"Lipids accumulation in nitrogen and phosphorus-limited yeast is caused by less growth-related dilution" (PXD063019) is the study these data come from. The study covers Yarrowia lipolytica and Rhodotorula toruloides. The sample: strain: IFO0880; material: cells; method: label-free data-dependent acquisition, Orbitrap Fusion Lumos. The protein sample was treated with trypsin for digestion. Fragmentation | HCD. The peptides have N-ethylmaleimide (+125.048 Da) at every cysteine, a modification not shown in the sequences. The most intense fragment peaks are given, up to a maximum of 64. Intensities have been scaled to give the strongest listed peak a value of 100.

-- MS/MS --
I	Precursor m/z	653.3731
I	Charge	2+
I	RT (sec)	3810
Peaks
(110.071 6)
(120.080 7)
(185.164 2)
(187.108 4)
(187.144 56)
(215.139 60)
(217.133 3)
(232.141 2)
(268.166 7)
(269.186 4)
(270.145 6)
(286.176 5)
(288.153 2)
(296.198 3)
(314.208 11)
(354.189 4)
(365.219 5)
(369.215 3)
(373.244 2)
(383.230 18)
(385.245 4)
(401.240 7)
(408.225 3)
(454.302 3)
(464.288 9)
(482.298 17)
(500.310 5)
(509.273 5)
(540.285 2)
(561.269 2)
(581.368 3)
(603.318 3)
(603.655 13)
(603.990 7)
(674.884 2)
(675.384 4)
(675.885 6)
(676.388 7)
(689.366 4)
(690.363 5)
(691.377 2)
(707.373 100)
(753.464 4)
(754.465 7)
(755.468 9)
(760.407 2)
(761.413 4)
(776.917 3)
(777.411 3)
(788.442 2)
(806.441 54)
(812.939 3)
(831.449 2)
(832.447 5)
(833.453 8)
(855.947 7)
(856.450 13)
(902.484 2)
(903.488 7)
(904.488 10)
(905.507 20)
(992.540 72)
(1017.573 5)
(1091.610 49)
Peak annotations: {"y3": 408.23, "y4": 509.27, "y6": 707.37, "y6++": 354.19, "y7": 806.44, "y8": 905.51, "y9": 992.54, "y10": 1091.61, "b2": 215.14, "b3": 314.21, "b4": 401.24, "b5": 500.31, "y6-H2O": 689.37, "b3-H2O": 296.20, "b4-H2O": 383.23, "b5-H2O": 482.30, "b6-H2O": 581.37, "a2": 187.14, "a4": 373.24, "int VS": 187.11, "int VSV-H2O": 268.17, "int VSV": 286.18, "int VSVV": 385.25, "int PTTNF": 561.27, "Imm-F": 120.08}
Candidates, best first:
* TLVSVVPTTNFK - 0.99
Formula: C60H100N14O18
Theoretical neutral mass: 1304.7340 Da
Bond coverage: 7 of 11
Precursor neutral mass: 1304.732 Da
Specificity: one end was not made by the enzyme
Order not shown by the fragments: T1-L2, P7-T8, N10-K12